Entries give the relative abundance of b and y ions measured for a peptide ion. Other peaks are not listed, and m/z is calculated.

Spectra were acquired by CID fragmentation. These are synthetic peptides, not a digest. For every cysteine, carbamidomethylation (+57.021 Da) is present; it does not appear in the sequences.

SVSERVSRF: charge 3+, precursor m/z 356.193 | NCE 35
<mz>166.086</mz><i>1</i> "y1"
<mz>187.108</mz><i>9</i> "b2"
<mz>205.113</mz><i>1</i> "y3++"
<mz>254.648</mz><i>1</i> "y4++"
<mz>274.140</mz><i>1</i> "b3"
<mz>280.145</mz><i>1</i> "b5++"
<mz>329.680</mz><i>1</i> "b6++"
<mz>332.698</mz><i>1</i> "y5++"
<mz>373.196</mz><i>1</i> "b7++"
<mz>397.219</mz><i>1</i> "y6++"
<mz>403.182</mz><i>1</i> "b4"
<mz>409.219</mz><i>1</i> "y3"
<mz>440.735</mz><i>100</i> "y7++"
<mz>490.270</mz><i>1</i> "y8++"
<mz>508.288</mz><i>1</i> "y4"
<mz>559.283</mz><i>1</i> "b5"
<mz>658.352</mz><i>1</i> "b6"
<mz>979.532</mz><i>1</i> "y8"

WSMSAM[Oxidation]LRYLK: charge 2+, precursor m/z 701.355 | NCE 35
<mz>260.197</mz><i>5</i> "y2"
<mz>274.119</mz><i>7</i> "b2"
<mz>405.159</mz><i>3</i> "b3"
<mz>420.244</mz><i>2</i> "y6++"
<mz>423.260</mz><i>13</i> "y3"
<mz>490.228</mz><i>4</i> "b8++"
<mz>492.191</mz><i>5</i> "b4"
<mz>499.279</mz><i>7</i> "y8++"
<mz>563.228</mz><i>8</i> "b5"
<mz>564.799</mz><i>44</i> "y9++"
<mz>571.760</mz><i>9</i> "b9++"
<mz>579.361</mz><i>16</i> "y4"
<mz>608.315</mz><i>30</i> "y10++"
<mz>628.302</mz><i>18</i> "b10++"
<mz>692.445</mz><i>100</i> "y5"
<mz>710.264</mz><i>1</i> "b6"
<mz>823.348</mz><i>2</i> "b7"
<mz>839.481</mz><i>14</i> "y6"
<mz>910.518</mz><i>13</i> "y7"
<mz>979.449</mz><i>19</i> "b8"
<mz>997.550</mz><i>25</i> "y8"
<mz>1128.590</mz><i>15</i> "y9"
<mz>1142.512</mz><i>13</i> "b9"
<mz>1215.622</mz><i>4</i> "y10"
<mz>1255.596</mz><i>40</i> "b10"

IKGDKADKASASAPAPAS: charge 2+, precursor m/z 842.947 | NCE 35
<mz>242.186</mz><i>1</i> "b2"
<mz>274.140</mz><i>30</i> "y3"
<mz>299.208</mz><i>1</i> "b3"
<mz>345.177</mz><i>3</i> "y4"
<mz>414.235</mz><i>9</i> "b4"
<mz>442.230</mz><i>37</i> "y5"
<mz>464.267</mz><i>1</i> "b9++"
<mz>479.254</mz><i>1</i> "y11++"
<mz>513.267</mz><i>12</i> "y6"
<mz>542.330</mz><i>6</i> "b5"
<mz>543.301</mz><i>1</i> "b11++"
<mz>572.286</mz><i>1</i> "y13++"
<mz>586.817</mz><i>1</i> "b12++"
<mz>600.299</mz><i>5</i> "y7"
<mz>613.367</mz><i>7</i> "b6"
<mz>622.336</mz><i>8</i> "b13++"
<mz>670.862</mz><i>13</i> "b14++"
<mz>671.336</mz><i>13</i> "y8"
<mz>693.847</mz><i>1</i> "y15++"
<mz>706.381</mz><i>80</i> "b15++"
<mz>722.357</mz><i>13</i> "y16++"
<mz>728.394</mz><i>27</i> "b7"
<mz>754.907</mz><i>7</i> "b16++"
<mz>758.368</mz><i>6</i> "y9"
<mz>786.405</mz><i>7</i> "y17++"
<mz>790.426</mz><i>75</i> "b17++"
<mz>829.405</mz><i>3</i> "y10"
<mz>856.489</mz><i>9</i> "b8"
<mz>927.526</mz><i>12</i> "b9"
<mz>957.500</mz><i>22</i> "y11"
<mz>1014.558</mz><i>11</i> "b10"
<mz>1072.527</mz><i>9</i> "y12"
<mz>1085.595</mz><i>23</i> "b11"
<mz>1143.564</mz><i>11</i> "y13"
<mz>1172.627</mz><i>22</i> "b12"
<mz>1243.664</mz><i>100</i> "b13"
<mz>1271.659</mz><i>12</i> "y14"
<mz>1340.717</mz><i>3</i> "b14"
<mz>1386.686</mz><i>1</i> "y15"
<mz>1411.754</mz><i>57</i> "b15"
<mz>1443.707</mz><i>9</i> "y16"
<mz>1508.807</mz><i>1</i> "b16"
<mz>1571.802</mz><i>1</i> "y17"

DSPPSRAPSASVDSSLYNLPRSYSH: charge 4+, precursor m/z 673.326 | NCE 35
<mz>203.066</mz><i>1</i> "b2"
<mz>217.107</mz><i>1</i> "y5+++"
<mz>243.109</mz><i>1</i> "y2"
<mz>247.106</mz><i>1</i> "y4++"
<mz>249.458</mz><i>1</i> "y6+++"
<mz>300.119</mz><i>1</i> "b3"
<mz>325.156</mz><i>1</i> "y5++"
<mz>325.167</mz><i>1</i> "y8+++"
<mz>356.175</mz><i>1</i> "b7++"
<mz>373.683</mz><i>3</i> "y6++"
<mz>397.172</mz><i>1</i> "b4"
<mz>404.701</mz><i>1</i> "b8++"
<mz>406.172</mz><i>1</i> "y3"
<mz>417.216</mz><i>1</i> "y10+++"
<mz>430.225</mz><i>2</i> "y7++"
<mz>446.226</mz><i>1</i> "y11+++"
<mz>448.217</mz><i>1</i> "b9++"
<mz>475.237</mz><i>6</i> "y12+++"
<mz>483.736</mz><i>4</i> "b10++"
<mz>487.246</mz><i>4</i> "y8++"
<mz>493.204</mz><i>1</i> "y4"
<mz>513.579</mz><i>1</i> "y13+++"
<mz>527.252</mz><i>7</i> "b11++"
<mz>546.602</mz><i>3</i> "y14+++"
<mz>568.778</mz><i>27</i> "y9++"
<mz>575.613</mz><i>3</i> "y15+++"
<mz>576.786</mz><i>13</i> "b12++"
<mz>599.292</mz><i>1</i> "y16+++"
<mz>625.320</mz><i>20</i> "y10++"
<mz>628.302</mz><i>1</i> "y17+++"
<mz>634.299</mz><i>7</i> "b13++"
<mz>640.305</mz><i>3</i> "b6"
<mz>649.305</mz><i>1</i> "y5"
<mz>660.653</mz><i>15</i> "y18+++"
<mz>668.836</mz><i>1</i> "y11++"
<mz>677.815</mz><i>1</i> "b14++"
<mz>684.332</mz><i>2</i> "y19+++"
<mz>711.342</mz><i>3</i> "b7"
<mz>712.352</mz><i>30</i> "y12++"
<mz>721.331</mz><i>4</i> "b15++"
<mz>746.358</mz><i>4</i> "y6"
<mz>762.377</mz><i>1</i> "b22+++"
<mz>765.377</mz><i>5</i> "y21+++"
<mz>769.865</mz><i>100</i> "y13++"
<mz>777.873</mz><i>8</i> "b16++"
<mz>797.728</mz><i>22</i> "y22+++"
<mz>808.395</mz><i>1</i> "b8"
<mz>819.400</mz><i>14</i> "y14++"
<mz>830.079</mz><i>50</i> "y23+++"
<mz>845.742</mz><i>1</i> "b24+++"
<mz>859.405</mz><i>3</i> "b17++"
<mz>859.442</mz><i>3</i> "y7"
<mz>862.916</mz><i>15</i> "y15++"
<mz>895.427</mz><i>1</i> "b9"
<mz>898.434</mz><i>3</i> "y16++"
<mz>916.427</mz><i>1</i> "b18++"
<mz>941.950</mz><i>3</i> "y17++"
<mz>966.464</mz><i>2</i> "b10"
<mz>972.969</mz><i>2</i> "b19++"
<mz>973.485</mz><i>2</i> "y8"
<mz>990.477</mz><i>2</i> "y18++"
<mz>1021.495</mz><i>1</i> "b20++"
<mz>1025.995</mz><i>1</i> "y19++"
<mz>1053.496</mz><i>1</i> "b11"
<mz>1099.545</mz><i>1</i> "b21++"
<mz>1136.548</mz><i>1</i> "y9"
<mz>1152.564</mz><i>1</i> "b12"
<mz>1249.632</mz><i>1</i> "y10"
<mz>1354.623</mz><i>1</i> "b14"
<mz>1724.824</mz><i>1</i> "y15"

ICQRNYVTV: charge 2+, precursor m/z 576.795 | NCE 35
<mz>219.134</mz><i>44</i> "y2"
<mz>274.122</mz><i>5</i> "b2"
<mz>318.202</mz><i>4</i> "y3"
<mz>376.208</mz><i>1</i> "y6++"
<mz>402.181</mz><i>3</i> "b3"
<mz>418.198</mz><i>4</i> "b6++"
<mz>440.238</mz><i>1</i> "y7++"
<mz>467.732</mz><i>24</i> "b7++"
<mz>481.266</mz><i>2</i> "y4"
<mz>518.256</mz><i>73</i> "b8++"
<mz>520.253</mz><i>7</i> "y8++"
<mz>558.282</mz><i>16</i> "b4"
<mz>595.309</mz><i>1</i> "y5"
<mz>672.325</mz><i>3</i> "b5"
<mz>751.410</mz><i>2</i> "y6"
<mz>835.388</mz><i>13</i> "b6"
<mz>879.468</mz><i>11</i> "y7"
<mz>934.456</mz><i>100</i> "b7"
<mz>1035.504</mz><i>1</i> "b8"
<mz>1039.499</mz><i>1</i> "y8"

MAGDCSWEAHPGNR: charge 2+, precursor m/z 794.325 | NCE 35
<mz>260.106</mz><i>1</i> "b3"
<mz>289.162</mz><i>1</i> "y2"
<mz>346.183</mz><i>5</i> "y3"
<mz>375.133</mz><i>2</i> "b4"
<mz>443.236</mz><i>100</i> "y4"
<mz>483.731</mz><i>1</i> "y8++"
<mz>527.247</mz><i>1</i> "y9++"
<mz>535.164</mz><i>2</i> "b5"
<mz>573.211</mz><i>1</i> "b10++"
<mz>580.295</mz><i>35</i> "y5"
<mz>607.262</mz><i>31</i> "y10++"
<mz>622.196</mz><i>2</i> "b6"
<mz>651.332</mz><i>32</i> "y6"
<mz>664.775</mz><i>6</i> "y11++"
<mz>693.286</mz><i>19</i> "y12++"
<mz>728.805</mz><i>11</i> "y13++"
<mz>780.375</mz><i>19</i> "y7"
<mz>808.275</mz><i>2</i> "b7"
<mz>937.318</mz><i>7</i> "b8"
<mz>966.454</mz><i>12</i> "y8"
<mz>1008.355</mz><i>9</i> "b9"
<mz>1053.486</mz><i>12</i> "y9"
<mz>1145.414</mz><i>96</i> "b10"
<mz>1213.517</mz><i>6</i> "y10"
<mz>1242.467</mz><i>5</i> "b11"
<mz>1299.488</mz><i>1</i> "b12"
<mz>1328.544</mz><i>1</i> "y11"
<mz>1385.565</mz><i>2</i> "y12"
<mz>1413.531</mz><i>3</i> "b13"
<mz>1456.602</mz><i>1</i> "y13"

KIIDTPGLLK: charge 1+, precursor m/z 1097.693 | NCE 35
<mz>355.270</mz><i>1</i> "b3"
<mz>373.281</mz><i>1</i> "y3"
<mz>430.302</mz><i>8</i> "y4"
<mz>470.297</mz><i>1</i> "b4"
<mz>527.355</mz><i>5</i> "y5"
<mz>571.345</mz><i>1</i> "b5"
<mz>628.403</mz><i>1</i> "y6"
<mz>668.398</mz><i>100</i> "b6"
<mz>725.419</mz><i>6</i> "b7"
<mz>743.430</mz><i>1</i> "y7"
<mz>838.503</mz><i>25</i> "b8"
<mz>856.514</mz><i>1</i> "y8"
<mz>951.587</mz><i>4</i> "b9"
<mz>969.598</mz><i>2</i> "y9"

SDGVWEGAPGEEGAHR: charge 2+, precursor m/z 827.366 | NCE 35
<mz>260.088</mz><i>1</i> "b3"
<mz>312.178</mz><i>1</i> "y2"
<mz>359.156</mz><i>2</i> "b4"
<mz>383.215</mz><i>1</i> "y3"
<mz>426.702</mz><i>2</i> "y8++"
<mz>440.236</mz><i>5</i> "y4"
<mz>462.220</mz><i>1</i> "y9++"
<mz>490.731</mz><i>2</i> "y10++"
<mz>545.235</mz><i>4</i> "b5"
<mz>555.252</mz><i>1</i> "y11++"
<mz>569.279</mz><i>7</i> "y5"
<mz>648.292</mz><i>23</i> "y12++"
<mz>674.278</mz><i>7</i> "b6"
<mz>697.826</mz><i>2</i> "y13++"
<mz>698.322</mz><i>2</i> "y6"
<mz>726.337</mz><i>40</i> "y14++"
<mz>731.299</mz><i>1</i> "b7"
<mz>740.310</mz><i>1</i> "b15++"
<mz>755.343</mz><i>3</i> "y7"
<mz>783.850</mz><i>2</i> "y15++"
<mz>802.337</mz><i>19</i> "b8"
<mz>852.396</mz><i>100</i> "y8"
<mz>899.389</mz><i>1</i> "b9"
<mz>923.433</mz><i>9</i> "y9"
<mz>956.411</mz><i>1</i> "b10"
<mz>980.454</mz><i>41</i> "y10"
<mz>1085.453</mz><i>2</i> "b11"
<mz>1109.497</mz><i>19</i> "y11"
<mz>1214.496</mz><i>2</i> "b12"
<mz>1271.517</mz><i>1</i> "b13"
<mz>1295.576</mz><i>12</i> "y12"
<mz>1342.555</mz><i>1</i> "b14"
<mz>1479.614</mz><i>3</i> "b15"

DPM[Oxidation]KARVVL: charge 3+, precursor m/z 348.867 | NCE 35
<mz>132.102</mz><i>19</i> "y1"
<mz>213.087</mz><i>2</i> "b2"
<mz>231.170</mz><i>2</i> "y2"
<mz>244.612</mz><i>1</i> "b4++"
<mz>279.192</mz><i>1</i> "y5++"
<mz>280.131</mz><i>1</i> "b5++"
<mz>330.239</mz><i>2</i> "y3"
<mz>358.181</mz><i>2</i> "b6++"
<mz>360.122</mz><i>1</i> "b3"
<mz>407.716</mz><i>7</i> "b7++"
<mz>416.757</mz><i>12</i> "y7++"
<mz>457.250</mz><i>100</i> "b8++"
<mz>465.284</mz><i>13</i> "y8++"
<mz>486.340</mz><i>6</i> "y4"
<mz>488.217</mz><i>1</i> "b4"
<mz>557.377</mz><i>1</i> "y5"
<mz>559.254</mz><i>1</i> "b5"
<mz>685.472</mz><i>1</i> "y6"
<mz>715.356</mz><i>1</i> "b6"
<mz>814.424</mz><i>1</i> "b7"
<mz>832.507</mz><i>1</i> "y7"